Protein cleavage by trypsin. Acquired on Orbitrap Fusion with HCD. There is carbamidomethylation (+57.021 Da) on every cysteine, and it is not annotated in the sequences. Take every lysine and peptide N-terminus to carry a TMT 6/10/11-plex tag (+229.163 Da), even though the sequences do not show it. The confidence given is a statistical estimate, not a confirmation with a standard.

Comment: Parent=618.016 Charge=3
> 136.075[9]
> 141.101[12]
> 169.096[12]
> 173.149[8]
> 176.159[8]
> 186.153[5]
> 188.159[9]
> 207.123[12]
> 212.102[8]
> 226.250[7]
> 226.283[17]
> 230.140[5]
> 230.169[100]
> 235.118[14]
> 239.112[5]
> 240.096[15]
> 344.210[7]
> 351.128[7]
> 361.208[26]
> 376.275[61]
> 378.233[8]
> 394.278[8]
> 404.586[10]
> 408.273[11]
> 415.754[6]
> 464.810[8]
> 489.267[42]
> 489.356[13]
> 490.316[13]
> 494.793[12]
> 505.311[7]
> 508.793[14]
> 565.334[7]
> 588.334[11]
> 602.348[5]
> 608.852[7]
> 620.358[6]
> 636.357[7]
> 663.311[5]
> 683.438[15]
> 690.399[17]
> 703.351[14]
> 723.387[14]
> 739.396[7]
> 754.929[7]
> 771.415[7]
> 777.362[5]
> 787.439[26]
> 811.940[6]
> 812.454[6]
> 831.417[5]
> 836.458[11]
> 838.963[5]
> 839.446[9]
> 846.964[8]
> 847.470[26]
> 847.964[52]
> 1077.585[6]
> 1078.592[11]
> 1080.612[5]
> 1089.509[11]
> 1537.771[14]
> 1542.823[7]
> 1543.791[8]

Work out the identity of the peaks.
230.169 -> whole tag, 344.210 -> b1, 376.275 -> y1, 415.754 -> b3^2+, 505.311 -> y2, 508.793 -> b5^2+, 565.334 -> b6^2+, 608.852 -> b7^2+, 636.357 -> y3, 690.399 -> y8^2+, 723.387 -> y4, 754.929 -> y9^2+

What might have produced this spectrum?
NEKGEISMEK
Match probability: 0.90

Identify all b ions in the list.
b1, b3, b5, b6 and b7.